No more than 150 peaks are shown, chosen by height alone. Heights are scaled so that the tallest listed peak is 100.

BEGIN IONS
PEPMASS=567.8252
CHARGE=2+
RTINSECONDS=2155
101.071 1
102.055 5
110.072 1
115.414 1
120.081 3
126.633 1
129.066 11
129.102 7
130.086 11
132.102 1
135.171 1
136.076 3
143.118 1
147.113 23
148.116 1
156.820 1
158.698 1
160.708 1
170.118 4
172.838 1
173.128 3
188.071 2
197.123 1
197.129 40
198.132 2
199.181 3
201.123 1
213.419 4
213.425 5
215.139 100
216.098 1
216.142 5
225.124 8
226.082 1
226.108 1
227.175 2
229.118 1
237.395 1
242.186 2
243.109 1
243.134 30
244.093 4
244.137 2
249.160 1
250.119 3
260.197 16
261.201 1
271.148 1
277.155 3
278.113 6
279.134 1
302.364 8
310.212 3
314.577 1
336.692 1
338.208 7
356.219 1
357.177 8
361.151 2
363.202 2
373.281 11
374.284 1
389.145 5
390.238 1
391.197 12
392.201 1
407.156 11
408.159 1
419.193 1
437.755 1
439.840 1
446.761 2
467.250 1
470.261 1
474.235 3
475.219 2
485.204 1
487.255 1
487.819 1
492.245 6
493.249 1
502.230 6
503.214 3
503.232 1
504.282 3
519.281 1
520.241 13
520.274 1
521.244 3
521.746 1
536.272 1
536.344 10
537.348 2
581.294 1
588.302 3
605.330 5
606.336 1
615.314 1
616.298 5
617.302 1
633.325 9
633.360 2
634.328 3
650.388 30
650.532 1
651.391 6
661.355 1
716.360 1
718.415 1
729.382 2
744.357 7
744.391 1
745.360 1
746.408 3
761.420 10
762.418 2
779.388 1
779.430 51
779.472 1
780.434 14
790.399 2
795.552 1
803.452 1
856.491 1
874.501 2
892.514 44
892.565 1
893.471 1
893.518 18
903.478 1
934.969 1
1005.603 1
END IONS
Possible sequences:
1) EILENYLIK, confident, 99%
Elemental formula: C53H87N11O16
Calculated monoisotopic mass: 1133.6332 Da
Explained intensity: 76%
Backbone bonds with an ion: 8 of 8
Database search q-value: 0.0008
Order taken from the database: none
Fragment ions: a1 at 102.055 | y1-H2O at 129.102 | y1-NH3 at 130.086 | imm Y at 136.076 | y1 at 147.113 | y1 13C at 148.116 | internal IL-CO at 199.181 | a2 at 215.139 | internal EN-CO at 216.098 | a2 13C at 216.142 | b2-H2O at 225.124 | internal EN-H2O at 226.082 | internal IL at 227.175 | y2-H2O at 242.186 | b2 at 243.134 | internal EN at 244.093 | b2 13C at 244.137 | internal YL-CO at 249.160 | internal NY-CO at 250.119 | y2 at 260.197 | y2 13C at 261.201 | internal YL at 277.155 | internal NY at 278.113 | b3-H2O at 338.208 | b3 at 356.219 | internal LEN at 357.177 | y3 at 373.281 | y3 13C at 374.284 | internal ENY-H2O at 389.145 | internal YLI at 390.238 | internal NYL at 391.197 | internal NYL 13C at 392.201 | internal ENY at 407.156 | internal ENY 13C at 408.159 | y7-H2O^2+ at 437.755 | y7^2+ at 446.761 | b4-H2O at 467.250 | internal ILEN at 470.261 | internal NYLI at 504.282 | internal LENY at 520.241 | internal LENY 13C at 521.244 | y4 at 536.344 | y4 13C at 537.348 | b5-H2O at 581.294 | y5-NH3 at 633.360 | y5 at 650.388 | y5 13C at 651.391 | b6-H2O at 744.357 | b6-H2O 13C at 745.360 | y6-H2O at 761.420 | y6-H2O 13C at 762.418 | y6 at 779.430 | y6 13C at 780.434 | y7-H2O at 874.501 | y7 at 892.514 | y7 13C at 893.518 | y8 at 1005.603

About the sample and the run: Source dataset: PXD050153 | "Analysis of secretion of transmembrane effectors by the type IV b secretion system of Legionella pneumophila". The sample under study is from Legionella pneumophila. Proteins were digested with trypsin. Spectra from Q Exactive, fragmentation method HCD.